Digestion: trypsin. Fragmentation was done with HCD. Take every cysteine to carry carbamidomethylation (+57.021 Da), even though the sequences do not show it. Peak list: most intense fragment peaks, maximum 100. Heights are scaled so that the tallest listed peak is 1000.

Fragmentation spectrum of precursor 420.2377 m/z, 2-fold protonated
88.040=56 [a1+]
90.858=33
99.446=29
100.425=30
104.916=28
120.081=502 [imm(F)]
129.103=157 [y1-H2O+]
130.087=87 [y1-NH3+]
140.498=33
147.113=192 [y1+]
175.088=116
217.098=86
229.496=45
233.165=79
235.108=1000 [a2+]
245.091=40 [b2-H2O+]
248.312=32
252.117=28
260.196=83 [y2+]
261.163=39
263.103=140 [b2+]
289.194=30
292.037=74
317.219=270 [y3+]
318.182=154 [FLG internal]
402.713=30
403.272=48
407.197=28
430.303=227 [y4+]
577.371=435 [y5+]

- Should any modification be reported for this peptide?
  No modification to report.

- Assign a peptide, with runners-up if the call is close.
  DFFLGLK 99%

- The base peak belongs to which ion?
  The signal at m/z 235.108 corresponds to a2+, namely the first 2 residues (DF), charge 1+, minus CO.

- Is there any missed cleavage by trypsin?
  No, none.